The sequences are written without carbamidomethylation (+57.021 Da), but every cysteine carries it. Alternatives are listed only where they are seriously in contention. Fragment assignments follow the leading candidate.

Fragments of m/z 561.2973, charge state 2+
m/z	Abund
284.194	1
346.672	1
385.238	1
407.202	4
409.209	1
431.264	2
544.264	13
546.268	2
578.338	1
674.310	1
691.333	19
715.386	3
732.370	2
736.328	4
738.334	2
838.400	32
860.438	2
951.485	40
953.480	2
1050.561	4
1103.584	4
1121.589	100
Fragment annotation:
- 407.202: y3
- 544.264: y4
- 691.333: y5
- 838.400: y6
- 951.485: y7
- 1050.561: y8
- 284.194: b3
- 431.264: b4
- 578.338: b5
- 715.386: b6
- 674.310: y5-NH3
- 1121.589: p
Hits: {"AVLFFHTMR": "high"}
PTMs: none; Molecular formula: C53H80N14O11S; Theoretical neutral mass: 1120.5852 Da; Error: -4.6 ppm; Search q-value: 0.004; Observed mass: 1120.580 Da; Residues whose order the peaks leave open: T7-R9

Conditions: organism=Mus musculus. Sample details: material: kidney. Protease for the digest: trypsin. These spectra were measured on timsTOF Pro. Where isotope peaks gave a fragment's charge, it was converted to its singly charged m/z.